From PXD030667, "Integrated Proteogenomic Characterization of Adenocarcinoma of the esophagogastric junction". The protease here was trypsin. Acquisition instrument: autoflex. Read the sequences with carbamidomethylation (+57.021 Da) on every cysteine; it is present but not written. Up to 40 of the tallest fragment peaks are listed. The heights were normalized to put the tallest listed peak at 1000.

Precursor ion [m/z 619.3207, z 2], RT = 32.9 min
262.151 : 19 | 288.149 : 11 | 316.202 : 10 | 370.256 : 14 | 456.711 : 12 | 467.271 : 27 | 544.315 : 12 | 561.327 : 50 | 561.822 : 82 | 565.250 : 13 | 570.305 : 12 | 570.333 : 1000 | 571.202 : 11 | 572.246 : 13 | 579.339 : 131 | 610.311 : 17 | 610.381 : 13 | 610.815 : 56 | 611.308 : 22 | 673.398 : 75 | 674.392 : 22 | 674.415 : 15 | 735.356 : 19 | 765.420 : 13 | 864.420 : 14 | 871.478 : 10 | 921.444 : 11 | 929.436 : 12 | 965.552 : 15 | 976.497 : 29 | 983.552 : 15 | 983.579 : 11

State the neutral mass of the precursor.
1236.627 Da, calculated as (m/z − 1.00728) × 2.

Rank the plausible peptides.
1) RIQS[Phospho]GLGALSR (99%)

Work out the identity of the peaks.
262.15 (y2) | 673.40 (y7) | 565.25 (b4) | 735.36 (b6) | 976.50 (b9) | 467.27 (b4-H3PO4) | 965.55 (b10-H3PO4) | 370.26 (a3) | 570.33 (prec-H3PO4(2+)) | 610.82 (prec-NH3(2+))

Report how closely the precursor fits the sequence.
m/z calculated: 619.3243. Resulting error: -5.8 ppm.

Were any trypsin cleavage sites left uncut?
Count: 1. Location: after R1.